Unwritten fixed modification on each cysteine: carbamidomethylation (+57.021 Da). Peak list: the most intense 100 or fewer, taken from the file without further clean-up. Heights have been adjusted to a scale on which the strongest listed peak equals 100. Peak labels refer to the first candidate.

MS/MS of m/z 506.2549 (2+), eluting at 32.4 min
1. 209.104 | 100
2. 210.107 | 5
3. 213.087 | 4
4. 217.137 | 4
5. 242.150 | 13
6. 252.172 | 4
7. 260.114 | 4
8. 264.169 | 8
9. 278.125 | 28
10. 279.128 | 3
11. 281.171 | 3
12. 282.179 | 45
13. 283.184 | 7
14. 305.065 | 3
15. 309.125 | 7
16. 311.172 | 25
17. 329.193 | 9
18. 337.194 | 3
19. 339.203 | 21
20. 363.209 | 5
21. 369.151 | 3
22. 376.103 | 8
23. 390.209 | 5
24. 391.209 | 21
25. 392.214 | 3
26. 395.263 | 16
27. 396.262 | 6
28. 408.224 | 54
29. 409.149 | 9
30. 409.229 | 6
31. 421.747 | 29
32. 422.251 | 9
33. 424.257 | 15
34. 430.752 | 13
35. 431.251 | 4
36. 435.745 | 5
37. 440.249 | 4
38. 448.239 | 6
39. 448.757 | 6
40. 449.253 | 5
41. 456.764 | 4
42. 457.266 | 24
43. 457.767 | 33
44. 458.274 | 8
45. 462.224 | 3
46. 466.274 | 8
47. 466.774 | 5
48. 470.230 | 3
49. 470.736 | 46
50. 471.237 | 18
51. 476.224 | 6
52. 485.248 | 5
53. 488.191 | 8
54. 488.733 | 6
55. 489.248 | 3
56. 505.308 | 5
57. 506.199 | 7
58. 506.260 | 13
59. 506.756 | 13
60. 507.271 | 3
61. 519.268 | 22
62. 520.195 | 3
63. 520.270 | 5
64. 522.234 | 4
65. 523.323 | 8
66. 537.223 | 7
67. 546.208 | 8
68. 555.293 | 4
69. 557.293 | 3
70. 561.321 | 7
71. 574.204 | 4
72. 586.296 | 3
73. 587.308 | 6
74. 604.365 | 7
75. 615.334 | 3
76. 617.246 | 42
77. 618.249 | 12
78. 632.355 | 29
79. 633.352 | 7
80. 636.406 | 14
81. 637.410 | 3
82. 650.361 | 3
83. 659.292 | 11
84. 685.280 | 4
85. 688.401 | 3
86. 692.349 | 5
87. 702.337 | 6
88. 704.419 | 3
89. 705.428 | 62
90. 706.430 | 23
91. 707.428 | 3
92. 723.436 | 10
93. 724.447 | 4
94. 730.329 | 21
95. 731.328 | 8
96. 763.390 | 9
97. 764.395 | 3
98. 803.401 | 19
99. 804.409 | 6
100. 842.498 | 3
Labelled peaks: y2 at 282.18, y3 at 395.26, y4 at 523.32, y5 at 636.41, y6 at 803.40, y7^2 at 470.74, b2 at 209.10, b3 at 376.10, b5 at 617.25, b5^2 at 309.13, b6 at 730.33, y2-H2O at 264.17, y4-H2O at 505.31, y6-H3PO4 at 705.43, y7-H3PO4^2 at 421.75, y7-NH3^2 at 462.22, b3-H3PO4 at 278.13, b4-H3PO4 at 391.21, b5-H3PO4 at 519.27, b6-H3PO4 at 632.36, b7-H3PO4 at 763.39, a6 at 702.34, precursor-H3PO4^2 at 457.27, IQ internal at 242.15, HS[Phospho] internal at 305.07, S[Phospho]IQ internal at 409.15, S[Phospho]IQI internal at 522.23, HS[Phospho]IQ internal at 546.21, b2 13C at 210.11, b3-H3PO4 13C at 279.13, y2 13C at 283.18, b4-H3PO4 13C at 392.21, y3 13C at 396.26, y7-H3PO4^2 13C at 422.25, y7^2 13C at 471.24, b5-H3PO4 13C at 520.27, b5 13C at 618.25, y5 13C at 637.41, y6-H3PO4 13C at 706.43, y6-H3PO4 13C2 at 707.43, b6 13C at 731.33, b7-H3PO4 13C at 764.40, y6 13C at 804.41
First choice: AHS[Phospho]IQIMK[Label:2H(4)]
Probability: 99%
Modifications: phosphorylation on S3 and a SILAC label on K8 | Elemental formula: C40H67[2H]4N12O14PS | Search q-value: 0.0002 | Protein match: Large ribosomal subunit protein eL20 (RPL18A, Q02543) | Position in protein: 121-128 | Precursor neutral mass: 1010.495 Da

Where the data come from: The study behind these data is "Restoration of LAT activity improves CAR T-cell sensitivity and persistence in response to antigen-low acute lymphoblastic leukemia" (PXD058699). The sample comes from Homo sapiens. Sample details: strain: Jurkat (CD22BBz CAR clone) co-incubated with NALM6; material: cells; time: 15 min co-incubation; extract: phosphopeptides (TiO2 and Fe-NTA enrichment); fraction: high pH fraction 6. Enzyme: trypsin. The spectra come from Q Exactive HF-X, and fragmentation was by HCD.